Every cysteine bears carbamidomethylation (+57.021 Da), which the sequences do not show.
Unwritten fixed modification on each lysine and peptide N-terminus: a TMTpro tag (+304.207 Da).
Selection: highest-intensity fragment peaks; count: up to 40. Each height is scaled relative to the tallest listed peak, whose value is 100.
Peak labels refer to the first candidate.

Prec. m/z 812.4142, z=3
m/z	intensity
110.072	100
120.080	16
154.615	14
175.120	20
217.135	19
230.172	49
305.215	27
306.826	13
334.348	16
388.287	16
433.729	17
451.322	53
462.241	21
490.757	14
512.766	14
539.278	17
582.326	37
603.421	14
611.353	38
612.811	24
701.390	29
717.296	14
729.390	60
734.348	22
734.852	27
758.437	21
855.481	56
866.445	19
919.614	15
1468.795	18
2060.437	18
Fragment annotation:
451.32 y1 +K
611.35 y2 +C
855.48 y4 +PF
582.33 b2 +YN
729.39 b3 +F
866.45 b4 +H
433.73 b4++
462.24 b5++ +G
512.77 b6++ +T
612.81 b8++ +AE
734.35 b10++ +QD
539.28 b7-H2O++
701.39 a3
110.07 H immonium
120.08 F immonium
305.22 tag ion
734.85 b10++ isotope
Plausible peptides: {"YNFHGTAEQDLPFCK": "90%"}
Formula: C98[13C]14H165N23[15N]4O31S | Matched intensity: 69% | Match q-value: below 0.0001 | Source protein: Tyrosine-protein kinase CSK (Csk, P41241) | Location: 18-32 | Measured neutral mass: 2434.221 Da

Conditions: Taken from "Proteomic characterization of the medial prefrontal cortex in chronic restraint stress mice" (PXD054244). The sample material stems from Mus musculus. Experimental condition: material: medial prefrontal cortex. Enzyme used for proteolysis: trypsin. The spectra were recorded on Orbitrap Fusion Lumos.